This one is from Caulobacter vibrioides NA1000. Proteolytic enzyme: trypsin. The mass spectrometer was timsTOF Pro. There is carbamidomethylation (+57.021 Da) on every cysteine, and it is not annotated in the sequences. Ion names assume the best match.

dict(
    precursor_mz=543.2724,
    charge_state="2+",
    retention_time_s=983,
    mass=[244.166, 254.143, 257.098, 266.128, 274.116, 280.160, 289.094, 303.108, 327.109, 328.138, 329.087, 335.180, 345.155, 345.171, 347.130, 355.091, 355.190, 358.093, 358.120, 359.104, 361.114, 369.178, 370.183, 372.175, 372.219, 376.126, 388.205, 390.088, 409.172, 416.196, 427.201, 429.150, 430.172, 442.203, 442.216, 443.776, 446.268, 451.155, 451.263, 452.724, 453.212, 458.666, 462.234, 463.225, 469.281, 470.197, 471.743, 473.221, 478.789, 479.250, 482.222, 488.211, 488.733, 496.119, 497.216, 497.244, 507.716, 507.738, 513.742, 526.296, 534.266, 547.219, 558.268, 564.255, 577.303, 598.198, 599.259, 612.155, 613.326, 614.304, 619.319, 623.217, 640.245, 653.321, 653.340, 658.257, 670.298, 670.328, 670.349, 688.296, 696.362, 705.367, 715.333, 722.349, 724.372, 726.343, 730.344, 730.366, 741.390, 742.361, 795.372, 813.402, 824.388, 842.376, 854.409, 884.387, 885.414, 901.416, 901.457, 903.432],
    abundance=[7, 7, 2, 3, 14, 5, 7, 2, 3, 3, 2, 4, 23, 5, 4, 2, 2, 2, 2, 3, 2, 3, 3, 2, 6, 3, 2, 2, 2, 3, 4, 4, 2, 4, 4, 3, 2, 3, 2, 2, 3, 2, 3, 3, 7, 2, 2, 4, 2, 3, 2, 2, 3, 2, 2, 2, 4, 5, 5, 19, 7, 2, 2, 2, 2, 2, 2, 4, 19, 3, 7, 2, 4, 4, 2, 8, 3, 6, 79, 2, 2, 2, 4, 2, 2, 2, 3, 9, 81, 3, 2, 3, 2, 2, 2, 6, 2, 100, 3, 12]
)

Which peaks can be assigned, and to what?
m/z 244.166: y_2 +PK
m/z 372.219: y_3 +Q
m/z 469.281: y_4 +P
m/z 526.296: y_5 +G
m/z 613.326: y_6 +S
m/z 670.349: y_7 +G
m/z 741.390: y_8 +A
m/z 901.416: y_9 +C
m/z 345.155: b_3 +ALC
m/z 416.196: b_4 +A
m/z 473.221: b_5 +G
m/z 842.376: b_9
m/z 451.263: y_4-H2O
m/z 653.321: y_7-NH3
m/z 724.372: y_8-NH3
m/z 884.387: y_9-NH3
m/z 442.203: y_9-H2O²⁺
m/z 599.259: b_7-H2O
m/z 824.388: b_9-H2O
m/z 534.266: precursor-H2O²⁺
m/z 289.094: internal CAG
m/z 376.126: internal CAGS

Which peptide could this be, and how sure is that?
ALCAGSGPQPK, 99%

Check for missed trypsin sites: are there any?
Zero missed sites.

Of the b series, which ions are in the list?
b3, b4, b5 and b9.

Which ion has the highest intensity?
m/z 901.416 represents y_9, namely the last 9 residues (CAGSGPQPK), charge 1+.